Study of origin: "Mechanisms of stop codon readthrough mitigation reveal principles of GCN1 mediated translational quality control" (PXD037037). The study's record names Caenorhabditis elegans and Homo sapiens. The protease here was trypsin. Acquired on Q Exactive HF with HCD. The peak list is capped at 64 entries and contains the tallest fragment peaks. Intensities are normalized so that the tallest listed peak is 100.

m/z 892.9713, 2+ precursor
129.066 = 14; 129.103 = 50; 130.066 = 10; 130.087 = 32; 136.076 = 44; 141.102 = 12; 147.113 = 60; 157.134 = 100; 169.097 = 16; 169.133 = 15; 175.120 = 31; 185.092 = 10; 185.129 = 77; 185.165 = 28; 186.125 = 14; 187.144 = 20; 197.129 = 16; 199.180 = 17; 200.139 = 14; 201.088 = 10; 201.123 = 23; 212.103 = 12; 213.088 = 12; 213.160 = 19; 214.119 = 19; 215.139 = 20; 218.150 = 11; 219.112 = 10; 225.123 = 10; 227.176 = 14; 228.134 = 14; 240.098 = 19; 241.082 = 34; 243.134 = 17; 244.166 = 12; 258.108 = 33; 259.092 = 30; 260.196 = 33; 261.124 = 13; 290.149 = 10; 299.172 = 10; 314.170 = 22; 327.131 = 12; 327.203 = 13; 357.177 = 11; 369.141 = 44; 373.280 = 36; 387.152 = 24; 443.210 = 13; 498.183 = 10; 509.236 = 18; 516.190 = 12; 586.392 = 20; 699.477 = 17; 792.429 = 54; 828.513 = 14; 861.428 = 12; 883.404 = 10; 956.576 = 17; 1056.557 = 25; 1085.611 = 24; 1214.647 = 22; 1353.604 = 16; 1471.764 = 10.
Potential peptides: {"AIEEQEEQELNVLIK": 0.99}
PTMs: none
Chemical formula: C77H129N19O29
Calculated mass: 1783.9204 Da
Mass error: +4.3 ppm
From protein: SOSS complex subunit A homolog (ints-3, W6RQY9)
Protein positions: 551-565
Measured neutral mass: 1783.928 Da
Marked peaks: 129.10 is y1-H2O, 130.09 is y1-NH3, 147.11 is y1, 157.13 is a2, 185.13 is b2, 260.20 is y2, 314.17 is b3, 327.20 is int. LNV, 357.18 is int. ELN, 369.14 is int. EEQ-H2O, 373.28 is y3, 387.15 is int. EEQ, 443.21 is b4, 516.19 is int. EEQE, 586.39 is y5, 699.48 is y6, 828.51 is y7, 956.58 is y8, 1085.61 is y9, 1214.65 is y10, 1471.76 is y12